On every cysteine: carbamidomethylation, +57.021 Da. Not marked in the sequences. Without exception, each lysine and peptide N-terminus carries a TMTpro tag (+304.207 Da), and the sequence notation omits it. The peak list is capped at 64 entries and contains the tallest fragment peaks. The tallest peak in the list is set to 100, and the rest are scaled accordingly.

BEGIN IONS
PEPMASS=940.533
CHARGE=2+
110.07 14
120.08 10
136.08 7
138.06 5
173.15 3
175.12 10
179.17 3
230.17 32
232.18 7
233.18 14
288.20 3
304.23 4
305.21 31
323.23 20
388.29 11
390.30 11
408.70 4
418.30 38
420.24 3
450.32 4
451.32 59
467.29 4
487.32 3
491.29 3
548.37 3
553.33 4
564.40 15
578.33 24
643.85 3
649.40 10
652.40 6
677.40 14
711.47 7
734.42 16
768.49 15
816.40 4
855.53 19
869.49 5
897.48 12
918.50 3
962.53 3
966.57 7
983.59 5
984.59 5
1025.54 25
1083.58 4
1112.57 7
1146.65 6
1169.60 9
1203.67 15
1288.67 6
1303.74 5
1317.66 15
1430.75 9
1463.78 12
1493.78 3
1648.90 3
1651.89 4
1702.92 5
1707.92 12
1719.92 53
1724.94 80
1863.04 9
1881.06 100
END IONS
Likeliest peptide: LCVGYQSGFLK (high)
Modified residues: only the fixed ones
Backbone bonds with an ion: 10 of 10
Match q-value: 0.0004
Organism: Python bivittatus
Measured neutral mass: 1879.051 Da
Order taken from the database: none
Peak assignments:
451.32  y1
418.30  b1
305.21  intact tag
1025.54  b6
578.33  b2
855.53  y5
734.42  b4
1203.67  y8
768.49  y4
564.40  y2
677.40  b3
897.48  b5
390.30  a1
120.08  immonium F
649.40  a3
1169.60  b8
136.08  immonium Y
711.47  y3
966.57  y6-NH3
1112.57  b7
1146.65  y7
869.49  a5
984.59  y6 13C
983.59  y6

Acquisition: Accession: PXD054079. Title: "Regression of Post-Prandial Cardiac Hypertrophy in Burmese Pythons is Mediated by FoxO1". The sample comes from Python bivittatus. Proteins were subjected to digestion with trypsin. Instrument | Q Exactive HF-X. The software merged each recognised isotope cluster into one peak at charge 1.